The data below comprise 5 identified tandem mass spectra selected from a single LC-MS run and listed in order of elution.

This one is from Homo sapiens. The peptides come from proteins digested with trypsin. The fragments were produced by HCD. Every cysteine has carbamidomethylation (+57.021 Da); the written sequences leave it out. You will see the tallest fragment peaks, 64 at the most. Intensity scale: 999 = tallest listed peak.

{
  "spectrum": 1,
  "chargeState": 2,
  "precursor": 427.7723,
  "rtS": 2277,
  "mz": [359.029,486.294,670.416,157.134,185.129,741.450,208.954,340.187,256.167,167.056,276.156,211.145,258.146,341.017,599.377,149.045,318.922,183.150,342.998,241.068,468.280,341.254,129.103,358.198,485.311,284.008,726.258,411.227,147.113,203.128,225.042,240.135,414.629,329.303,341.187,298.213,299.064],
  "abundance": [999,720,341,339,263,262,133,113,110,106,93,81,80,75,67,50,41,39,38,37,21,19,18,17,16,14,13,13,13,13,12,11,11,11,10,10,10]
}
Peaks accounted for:
129.103,y1-H2O
147.113,y1
157.134,a2
183.150,int(IP-CO)
185.129,b2
211.145,int(IP)
256.167,b3
258.146,y2-H2O
276.156,y2
340.187,int(PLQ(deam))
468.280,y4-H2O
486.294,y4
599.377,y5
670.416,y6
741.450,y7
Candidate: LAAIPLQ(deam)K
Conf.: confident
Formula: C40H71N9O11 | Protein match: Grainyhead-like protein 2 homolog (GRHL2, Q6ISB3)

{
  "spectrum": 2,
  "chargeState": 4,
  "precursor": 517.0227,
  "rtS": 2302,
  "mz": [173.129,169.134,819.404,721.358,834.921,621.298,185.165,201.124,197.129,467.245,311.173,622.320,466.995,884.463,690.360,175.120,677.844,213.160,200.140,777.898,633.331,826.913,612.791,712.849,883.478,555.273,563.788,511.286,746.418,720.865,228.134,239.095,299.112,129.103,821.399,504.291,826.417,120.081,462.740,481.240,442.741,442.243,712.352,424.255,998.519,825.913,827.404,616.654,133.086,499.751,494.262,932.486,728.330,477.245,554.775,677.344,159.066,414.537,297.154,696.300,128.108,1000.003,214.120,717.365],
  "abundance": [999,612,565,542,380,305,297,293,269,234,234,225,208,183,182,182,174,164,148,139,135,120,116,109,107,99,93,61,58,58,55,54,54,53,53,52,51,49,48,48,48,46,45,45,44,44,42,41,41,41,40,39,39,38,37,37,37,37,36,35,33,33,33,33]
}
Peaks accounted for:
169.134,int(VP-CO)
173.129,a2
175.120,y1
197.129,int(VP)
200.140,int(NL-CO)
201.124,b2
214.120,int(VN)
228.134,int(NL)
311.173,int(PVN)
414.537,y10+++
424.255,int(PVNL)
442.243,y7++
442.741,y7++ isotope
466.995,y16++++
467.245,y16++++ isotope
481.240,y12+++
494.262,b5-NH3
499.751,y8++
504.291,y4
511.286,b5
554.775,y9-H2O++
555.273,y9-NH3++
563.788,y9++
612.791,y10-NH3++
621.298,y10++
622.320,y16+++
633.331,y5
677.844,y11++
712.352,y12-H2O++
712.849,y12-NH3++
721.358,y12++
746.418,y6
777.898,y13++
825.913,y14-H2O++
826.417,y14-NH3++
834.921,y14++
883.478,y7
884.463,y15++
Candidate: TVPVNLSLN(deam)QDHLENSKR
Conf.: probable
Formula: C87H145N27O31 | Protein match: Grainyhead-like protein 2 homolog (GRHL2, Q6ISB3)

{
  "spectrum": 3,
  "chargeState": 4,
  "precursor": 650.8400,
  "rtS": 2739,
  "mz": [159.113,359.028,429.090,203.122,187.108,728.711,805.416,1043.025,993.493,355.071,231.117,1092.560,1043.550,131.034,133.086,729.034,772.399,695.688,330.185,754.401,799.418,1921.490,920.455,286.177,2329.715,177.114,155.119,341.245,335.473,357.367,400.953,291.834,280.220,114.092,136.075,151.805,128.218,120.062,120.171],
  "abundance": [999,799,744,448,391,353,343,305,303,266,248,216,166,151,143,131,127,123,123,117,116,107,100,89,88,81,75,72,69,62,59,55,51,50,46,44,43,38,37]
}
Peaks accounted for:
136.075,Imm-Y
159.113,a2
187.108,b2
203.122,int(VM-CO)
231.117,int(VM)
286.177,b3
330.185,int(VVM)
695.688,y16+++
728.711,y17+++
754.401,y11++
772.399,y18+++
805.416,y19+++
993.493,y15++
1043.025,y16++
1092.560,y17++
Candidate: SVVMVVFSEDKNRDEQLKYWK
Conf.: probable
Formula: C117H182N30O35S | Protein match: Grainyhead-like protein 2 homolog (GRHL2, Q6ISB3)

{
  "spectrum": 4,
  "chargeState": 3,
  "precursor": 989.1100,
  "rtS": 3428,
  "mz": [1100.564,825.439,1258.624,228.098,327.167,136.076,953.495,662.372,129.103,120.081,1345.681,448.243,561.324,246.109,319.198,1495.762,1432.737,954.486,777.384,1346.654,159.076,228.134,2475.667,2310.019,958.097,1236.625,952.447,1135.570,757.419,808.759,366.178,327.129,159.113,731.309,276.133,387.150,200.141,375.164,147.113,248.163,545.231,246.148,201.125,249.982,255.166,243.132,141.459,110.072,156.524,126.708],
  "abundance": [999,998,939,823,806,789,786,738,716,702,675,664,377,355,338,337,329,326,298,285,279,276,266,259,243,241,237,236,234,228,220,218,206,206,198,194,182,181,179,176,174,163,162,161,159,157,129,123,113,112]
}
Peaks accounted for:
120.081,Imm-F
129.103,y1-H2O
136.076,Imm-Y
147.113,y1
159.076,b2
228.098,b3-H2O
228.134,int(VGA)
246.109,b3
248.163,y2
276.133,int(FQ)
319.198,y3
327.167,b4-H2O
387.150,int(GAEE)
448.243,y4
561.324,y5
662.372,y6
825.439,y7
953.495,y8
1100.564,y9
1258.624,y11
1345.681,y12
Candidate: SASVGAEEYMYDQTSSGTFQYTLEATK picked at isotope +1
Conf.: probable
Formula: C128H190N30O49S | Protein match: Grainyhead-like protein 2 homolog (GRHL2, Q6ISB3)

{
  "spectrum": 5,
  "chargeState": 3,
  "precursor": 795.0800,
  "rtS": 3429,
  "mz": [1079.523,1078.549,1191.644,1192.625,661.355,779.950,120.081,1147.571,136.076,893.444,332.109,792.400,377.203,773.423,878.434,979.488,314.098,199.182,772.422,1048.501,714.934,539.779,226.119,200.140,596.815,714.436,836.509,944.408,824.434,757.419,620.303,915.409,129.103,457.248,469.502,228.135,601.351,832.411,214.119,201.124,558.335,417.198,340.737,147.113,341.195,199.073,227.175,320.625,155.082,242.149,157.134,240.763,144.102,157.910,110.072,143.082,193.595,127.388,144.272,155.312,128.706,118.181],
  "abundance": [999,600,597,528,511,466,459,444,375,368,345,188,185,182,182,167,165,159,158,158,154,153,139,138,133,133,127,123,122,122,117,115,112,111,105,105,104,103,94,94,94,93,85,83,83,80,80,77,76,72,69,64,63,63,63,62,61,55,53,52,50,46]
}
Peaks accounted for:
120.081,Imm-F
129.103,y1-H2O
136.076,Imm-Y
147.113,y1
199.182,int(LL-CO)
200.140,int(QV-CO)
201.124,int(VT)
227.175,int(LL)
228.135,int(QV)
377.203,y3
539.779,b9++
661.355,y6
792.400,y7
832.411,b7
893.444,y8
979.488,b8
1078.549,b9
1079.523,y10
1191.644,b10
Candidate: GQMPRVYFVLLGETMGQVTEK
Conf.: confident
Formula: C106H171N27O31S2 | Protein match: Integrin alpha-9 (ITGA9, Q13797)